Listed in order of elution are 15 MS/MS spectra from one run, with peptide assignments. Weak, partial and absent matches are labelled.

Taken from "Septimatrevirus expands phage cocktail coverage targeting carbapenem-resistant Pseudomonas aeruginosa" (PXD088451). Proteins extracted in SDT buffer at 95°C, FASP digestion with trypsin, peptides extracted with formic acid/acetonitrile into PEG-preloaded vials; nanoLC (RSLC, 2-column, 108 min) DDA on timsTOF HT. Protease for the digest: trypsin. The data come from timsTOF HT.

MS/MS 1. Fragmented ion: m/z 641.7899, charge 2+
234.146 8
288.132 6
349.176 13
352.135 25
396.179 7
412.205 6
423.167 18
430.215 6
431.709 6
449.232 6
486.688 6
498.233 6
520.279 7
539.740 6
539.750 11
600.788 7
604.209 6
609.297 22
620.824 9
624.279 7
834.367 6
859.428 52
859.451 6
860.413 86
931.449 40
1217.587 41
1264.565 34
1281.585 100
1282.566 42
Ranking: {"FGM(ox)APN(deam)QATNSK": "tentative", "FGM(ox)APNQATN(deam)SK": "doubtful", "FGM(ox)APNQ(deam)ATNSK": "doubtful"}
Localization is not certain.
Fragment annotation for the leading candidate: 234.146 is y2, 449.232 is y4, 520.279 is y5, 860.413 is y8, 931.449 is y9, 539.740 is y10^2, 352.135 is b3, 423.167 is b4

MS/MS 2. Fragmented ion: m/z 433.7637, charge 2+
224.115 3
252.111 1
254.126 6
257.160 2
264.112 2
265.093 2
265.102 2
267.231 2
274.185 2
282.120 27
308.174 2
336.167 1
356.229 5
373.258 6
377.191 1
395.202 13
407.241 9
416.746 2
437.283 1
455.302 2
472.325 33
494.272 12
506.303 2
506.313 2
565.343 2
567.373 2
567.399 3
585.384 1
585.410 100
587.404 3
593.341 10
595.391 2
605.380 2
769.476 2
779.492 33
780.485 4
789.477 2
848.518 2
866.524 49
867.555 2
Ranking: {"SH(cam)LVVVR": "fairly confident"}
Fragment annotation: 274.185 is y2, 373.258 is y3, 472.325 is y4, 585.410 is y5, 779.492 is y6, 282.120 is b2, 395.202 is b3, 494.272 is b4, 593.341 is b5, 257.160 is y2-NH3, 356.229 is y3-NH3, 455.302 is y4-NH3, 264.112 is b2-H2O, 377.191 is b3-H2O, 254.126 is a2, 565.343 is a5, 866.524 is p, 308.174 is internal H(cam)L, 407.241 is internal H(cam)LV, 506.313 is internal H(cam)LVV

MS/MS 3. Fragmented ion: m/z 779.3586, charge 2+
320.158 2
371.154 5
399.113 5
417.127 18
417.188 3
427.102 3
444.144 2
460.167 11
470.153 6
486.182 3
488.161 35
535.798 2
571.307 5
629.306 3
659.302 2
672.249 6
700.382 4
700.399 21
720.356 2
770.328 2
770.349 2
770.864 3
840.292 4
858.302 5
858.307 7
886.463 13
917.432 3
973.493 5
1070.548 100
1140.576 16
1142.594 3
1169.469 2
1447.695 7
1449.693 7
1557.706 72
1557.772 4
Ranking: {"ADDDAPSGEPDVTIR": "fairly confident"}
Fragment annotation: 700.399 is y6, 886.463 is y8, 973.493 is y9, 1070.548 is y10, 571.307 is y11^2, 417.127 is b4, 488.161 is b5, 672.249 is b7, 858.307 is b9, 1169.469 is b12, 399.113 is b4-H2O, 470.153 is b5-H2O, 840.292 is b9-H2O, 460.167 is a5, 770.349 is p-H2O^2, 1557.706 is p, 371.154 is internal DAPS

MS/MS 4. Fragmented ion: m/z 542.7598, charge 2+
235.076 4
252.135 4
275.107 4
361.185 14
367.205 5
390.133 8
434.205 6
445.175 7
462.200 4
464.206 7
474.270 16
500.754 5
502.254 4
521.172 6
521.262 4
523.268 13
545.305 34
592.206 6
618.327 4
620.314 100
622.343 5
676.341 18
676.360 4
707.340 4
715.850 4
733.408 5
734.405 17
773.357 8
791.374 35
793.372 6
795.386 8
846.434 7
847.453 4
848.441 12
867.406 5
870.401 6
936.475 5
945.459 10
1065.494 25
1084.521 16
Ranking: {"M(ox)SNLPNFSR at M+3": "leaning", "M(ox)SN(deam)LPNFSR at M+2": "doubtful"}
Either deamidation, or the instrument picked a heavier isotope.
Fragment annotation for the leading candidate: 523.268 is y4, 620.314 is y5, 733.408 is y6, 367.205 is y6^2, 847.453 is y7, 235.076 is b2, 462.200 is b4, 445.175 is b4-NH3, 734.405 is y6 13C

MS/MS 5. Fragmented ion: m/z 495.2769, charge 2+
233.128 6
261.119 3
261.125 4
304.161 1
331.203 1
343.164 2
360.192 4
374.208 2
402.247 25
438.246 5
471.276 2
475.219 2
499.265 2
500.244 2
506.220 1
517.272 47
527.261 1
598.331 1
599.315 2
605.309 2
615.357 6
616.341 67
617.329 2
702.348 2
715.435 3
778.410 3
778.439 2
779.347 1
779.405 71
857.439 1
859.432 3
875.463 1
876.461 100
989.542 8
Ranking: {"IPYVN(deam)QVR": "confident"}
Fragment annotation: 402.247 is y3, 517.272 is y4, 616.341 is y5, 779.405 is y6, 876.461 is y7, 374.208 is b3, 499.265 is y4-H2O, 500.244 is y4-NH3, 599.315 is y5-NH3, 859.432 is y7-NH3, 989.542 is p, 233.128 is internal PY-CO, 261.125 is internal PY, 343.164 is internal VN(deam)Q, 360.192 is internal PYV, 475.219 is internal PYVN(deam), 702.348 is internal PYVN(deam)QV

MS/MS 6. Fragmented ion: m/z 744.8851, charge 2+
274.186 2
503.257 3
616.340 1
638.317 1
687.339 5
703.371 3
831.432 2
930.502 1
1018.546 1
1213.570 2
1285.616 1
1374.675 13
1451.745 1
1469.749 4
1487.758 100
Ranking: {"LPDGSSVQSLGGDVR at M+2": "fairly confident"}
Fragment annotation: 274.186 is y2, 503.257 is y5, 616.340 is y6, 703.371 is y7, 831.432 is y8, 930.502 is y9, 687.339 is y14^2, 1213.570 is b13, 638.317 is b7-H2O

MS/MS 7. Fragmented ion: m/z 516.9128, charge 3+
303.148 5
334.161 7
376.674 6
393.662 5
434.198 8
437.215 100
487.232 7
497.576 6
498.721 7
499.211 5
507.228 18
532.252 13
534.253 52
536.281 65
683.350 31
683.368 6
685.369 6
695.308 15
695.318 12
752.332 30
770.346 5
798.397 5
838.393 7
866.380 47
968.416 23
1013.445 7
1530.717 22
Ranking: {"YRPDYGNFVFDR": "confident"}
Fragment annotation: 437.215 is y3, 536.281 is y4, 683.350 is y5, 532.252 is b4, 695.318 is b5, 752.332 is b6, 376.674 is b6^2, 866.380 is b7, 1013.445 is b8, 507.228 is b8^2, 303.148 is b2-NH3, 498.721 is b8-NH3^2

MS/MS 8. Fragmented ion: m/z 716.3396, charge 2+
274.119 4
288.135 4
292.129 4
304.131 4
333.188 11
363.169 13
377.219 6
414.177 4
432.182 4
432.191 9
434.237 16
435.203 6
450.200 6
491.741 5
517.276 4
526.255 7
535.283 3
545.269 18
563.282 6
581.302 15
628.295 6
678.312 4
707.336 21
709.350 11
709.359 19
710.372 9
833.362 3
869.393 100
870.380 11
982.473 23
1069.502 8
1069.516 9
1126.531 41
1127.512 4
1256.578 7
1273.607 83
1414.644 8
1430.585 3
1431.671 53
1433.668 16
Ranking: {"SAFGSIC(cam)QFTASR": "confident"}
Fragment annotation: 333.188 is y3, 434.237 is y4, 581.302 is y5, 709.359 is y6, 869.393 is y7, 435.203 is y7^2, 982.473 is y8, 491.741 is y8^2, 1069.516 is y9, 1126.531 is y10, 1273.607 is y11, 363.169 is b4, 450.200 is b5, 563.282 is b6, 526.255 is y9-H2O^2, 1256.578 is y11-NH3, 628.295 is y11-H2O^2, 288.135 is b3-H2O, 432.191 is b5-H2O, 545.269 is b6-H2O, 833.362 is b8-H2O, 535.283 is a6, 707.336 is p-H2O^2, 1431.671 is p, 274.119 is internal FGS-H2O, 292.129 is internal FGS

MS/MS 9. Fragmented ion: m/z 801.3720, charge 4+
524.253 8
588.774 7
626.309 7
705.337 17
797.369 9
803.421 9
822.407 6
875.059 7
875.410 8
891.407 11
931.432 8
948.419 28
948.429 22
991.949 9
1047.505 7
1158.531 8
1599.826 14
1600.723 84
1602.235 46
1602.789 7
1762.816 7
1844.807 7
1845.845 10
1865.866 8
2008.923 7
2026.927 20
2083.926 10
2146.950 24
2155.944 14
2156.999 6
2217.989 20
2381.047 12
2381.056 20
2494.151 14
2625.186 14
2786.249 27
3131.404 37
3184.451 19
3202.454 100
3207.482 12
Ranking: {"APTFYELYAN(deam)GPHAATGTYEVGDADADKEK": "leaning"}
Fragment annotation: 705.337 is y6, 891.407 is y8, 948.429 is y9, 1047.505 is y10, 524.253 is y10^2, 588.774 is y11^2, 2146.950 is y21, 2217.989 is y22, 2381.056 is y23, 2494.151 is y24, 875.059 is y25^3, 2786.249 is y26, 3131.404 is y29, 822.407 is b7, 1762.816 is b17, 2026.927 is b19, 2155.944 is b20, 1158.531 is y11-H2O, 1845.845 is b18-H2O, 2008.923 is b19-H2O, 3202.454 is p

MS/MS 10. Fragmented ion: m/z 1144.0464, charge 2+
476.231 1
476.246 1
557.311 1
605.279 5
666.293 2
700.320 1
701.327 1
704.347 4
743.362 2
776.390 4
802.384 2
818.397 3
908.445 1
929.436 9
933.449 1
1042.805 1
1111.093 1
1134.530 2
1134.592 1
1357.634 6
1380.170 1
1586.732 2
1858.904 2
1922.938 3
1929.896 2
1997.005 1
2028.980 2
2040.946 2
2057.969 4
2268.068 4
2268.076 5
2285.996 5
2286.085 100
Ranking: {"AWVDLDTQPDADLAAVEVDDK at M+1": "fairly confident"}
Fragment annotation: 476.231 is y4, 605.279 is y5, 704.347 is y6, 1357.634 is y13, 743.362 is y14^2, 1586.732 is y15, 1929.896 is y18, 2028.980 is y19, 700.320 is b6, 929.436 is b8, 1134.530 is p-H2O^2, 2286.085 is p, 701.327 is b6 13C

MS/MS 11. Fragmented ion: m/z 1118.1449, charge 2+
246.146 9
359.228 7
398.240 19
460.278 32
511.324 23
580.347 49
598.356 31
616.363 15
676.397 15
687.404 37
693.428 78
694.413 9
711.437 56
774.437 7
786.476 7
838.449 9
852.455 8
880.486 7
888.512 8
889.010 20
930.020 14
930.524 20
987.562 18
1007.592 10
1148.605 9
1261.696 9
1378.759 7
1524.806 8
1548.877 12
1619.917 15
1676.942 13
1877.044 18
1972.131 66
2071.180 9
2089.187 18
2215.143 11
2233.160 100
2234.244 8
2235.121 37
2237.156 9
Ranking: {"IVNAISLPAQSAGNLVAGVTIVQ": "confident"}
Fragment annotation: 246.146 is y2, 359.228 is y3, 460.278 is y4, 616.363 is y6, 687.404 is y7, 786.476 is y8, 398.240 is b4, 511.324 is b5, 598.356 is b6, 711.437 is b7, 1007.592 is b10, 1548.877 is b16, 1619.917 is b17, 1676.942 is b18, 1877.044 is b20, 2089.187 is b22, 580.347 is b6-H2O, 693.428 is b7-H2O, 694.413 is b7-NH3, 1972.131 is b21-H2O, 2071.180 is b22-H2O

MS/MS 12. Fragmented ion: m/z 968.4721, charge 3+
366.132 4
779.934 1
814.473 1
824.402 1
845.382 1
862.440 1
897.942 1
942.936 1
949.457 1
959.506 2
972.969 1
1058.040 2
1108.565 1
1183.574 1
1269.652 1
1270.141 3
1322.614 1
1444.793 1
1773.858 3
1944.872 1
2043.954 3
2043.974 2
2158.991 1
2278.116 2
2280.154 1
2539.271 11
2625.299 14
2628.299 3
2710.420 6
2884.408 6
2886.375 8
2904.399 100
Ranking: {"N(deam)YSPYYNTIDDLKDQIVDLTVGNNK": "leaning"}
Fragment annotation: 959.506 is y9, 1058.040 is y19^2, 2278.116 is y20, 1269.652 is y22^2, 2625.299 is y23, 366.132 is b3, 1944.872 is b16, 2043.954 is b17, 2158.991 is b18

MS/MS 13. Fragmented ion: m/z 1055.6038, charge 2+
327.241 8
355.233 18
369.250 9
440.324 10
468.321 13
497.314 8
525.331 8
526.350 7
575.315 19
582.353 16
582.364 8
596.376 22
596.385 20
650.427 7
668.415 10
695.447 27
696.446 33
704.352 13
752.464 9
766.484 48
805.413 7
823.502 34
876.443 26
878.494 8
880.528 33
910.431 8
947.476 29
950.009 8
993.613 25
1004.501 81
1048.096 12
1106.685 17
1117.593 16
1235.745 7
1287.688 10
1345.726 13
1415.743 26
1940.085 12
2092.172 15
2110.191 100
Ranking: {"VAAIIGAVAGGLLGAATEEGLTR": "confident"}
Fragment annotation: 575.315 is y5, 704.352 is y6, 805.413 is y7, 876.443 is y8, 947.476 is y9, 1004.501 is y10, 1117.593 is y11, 1287.688 is y13, 1415.743 is y15, 878.494 is y19^2, 1940.085 is y21, 355.233 is b4, 468.321 is b5, 525.331 is b6, 596.376 is b7, 695.447 is b8, 766.484 is b9, 823.502 is b10, 880.528 is b11, 993.613 is b12, 1106.685 is b13, 327.241 is a4, 440.324 is a5, 2110.191 is p, 369.250 is internal AAII

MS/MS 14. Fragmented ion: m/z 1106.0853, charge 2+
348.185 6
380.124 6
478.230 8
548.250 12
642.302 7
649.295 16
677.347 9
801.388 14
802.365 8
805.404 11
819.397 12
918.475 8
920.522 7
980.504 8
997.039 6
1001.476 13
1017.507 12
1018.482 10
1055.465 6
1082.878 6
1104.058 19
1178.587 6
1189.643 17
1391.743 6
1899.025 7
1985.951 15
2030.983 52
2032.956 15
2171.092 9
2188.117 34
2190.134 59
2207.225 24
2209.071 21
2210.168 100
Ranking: {"TNFANTGLSIGTLLQSLESNK at M+3": "fairly confident"}
Fragment annotation: 348.185 is y3, 677.347 is y6, 805.404 is y7, 918.475 is y8, 1189.643 is y11, 997.039 is y19^2, 548.250 is b5, 649.295 is b6, 819.397 is b8, 801.388 is b8-H2O, 802.365 is b8-NH3

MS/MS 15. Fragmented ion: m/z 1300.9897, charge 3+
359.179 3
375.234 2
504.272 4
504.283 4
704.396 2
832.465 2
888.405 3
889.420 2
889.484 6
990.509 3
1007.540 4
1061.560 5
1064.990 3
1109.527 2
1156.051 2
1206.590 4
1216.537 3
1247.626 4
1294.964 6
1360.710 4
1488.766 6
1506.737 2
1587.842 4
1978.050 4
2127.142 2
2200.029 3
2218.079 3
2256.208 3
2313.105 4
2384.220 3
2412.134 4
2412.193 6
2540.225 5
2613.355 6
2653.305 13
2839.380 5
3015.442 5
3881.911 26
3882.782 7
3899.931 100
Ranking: {"VQMVNEGMQAQATGAEQINQALVQLGEATGQTVESLR at M+1": "confident"}
Fragment annotation: 375.234 is y3, 504.272 is y4, 704.396 is y6, 832.465 is y7, 889.484 is y8, 990.509 is y9, 1061.560 is y10, 1247.626 is y12, 1360.710 is y13, 1488.766 is y14, 1587.842 is y15, 1007.540 is y19^2, 2127.142 is y20, 2384.220 is y22, 2613.355 is y25, 359.179 is b3, 1216.537 is b11, 2200.029 is b21, 2313.105 is b22, 2412.193 is b23, 2540.225 is b24, 2653.305 is b25, 2839.380 is b27, 1294.964 is p-NH3^3, 3899.931 is p